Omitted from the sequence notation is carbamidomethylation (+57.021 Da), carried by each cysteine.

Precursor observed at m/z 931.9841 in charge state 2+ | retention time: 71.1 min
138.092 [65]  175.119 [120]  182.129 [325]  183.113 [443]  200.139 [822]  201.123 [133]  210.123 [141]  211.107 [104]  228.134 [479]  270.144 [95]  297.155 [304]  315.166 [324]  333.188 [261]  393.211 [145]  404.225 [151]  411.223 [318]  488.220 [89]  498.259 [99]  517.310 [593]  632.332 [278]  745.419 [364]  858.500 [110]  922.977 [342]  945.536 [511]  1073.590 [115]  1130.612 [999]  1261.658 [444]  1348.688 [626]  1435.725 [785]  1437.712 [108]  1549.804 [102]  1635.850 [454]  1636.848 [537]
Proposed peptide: QVSLSSMGQSILDLASAR
How sure: 99%
Other candidates: nothing close
Mods: none; Matched intensity: 91%; Backbone bonds with an ion: 15 of 17; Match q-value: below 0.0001; Protein match: Protein-glutamate methylesterase/protein-glutamine glutaminase 1 (cheB1, O87717); Protein positions: 326-343; Species: Caulobacter vibrioides; Precursor neutral mass: 1861.954 Da; Order taken from the database: Q1-V2, S16-A17
Fragment assignments: 175.12 -> y_1 | 333.19 -> y_3 | 404.23 -> y_4 | 517.31 -> y_5 | 632.33 -> y_6 | 745.42 -> y_7 | 858.50 -> y_8 | 945.54 -> y_9 | 1073.59 -> y_10 | 1130.61 -> y_11 | 1261.66 -> y_12 | 1348.69 -> y_13 | 1435.73 -> y_14 | 1635.85 -> y_16 | 228.13 -> b_2 | 315.17 -> b_3 | 210.12 -> b_2-H2O | 211.11 -> b_2-NH3 | 297.16 -> b_3-H2O | 411.22 -> b_4-NH3 | 498.26 -> b_5-NH3 | 200.14 -> a_2 | 922.98 -> precursor-H2O²⁺ | 183.11 -> int. SL-H2O | 201.12 -> int. SL | 1636.85 -> y_16 M+1

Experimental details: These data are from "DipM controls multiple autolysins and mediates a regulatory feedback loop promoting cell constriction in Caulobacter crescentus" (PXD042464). Species: Caulobacter vibrioides. For digestion, trypsin was used. For these measurements the instrument was Q Exactive Plus and fragmentation was done by HCD.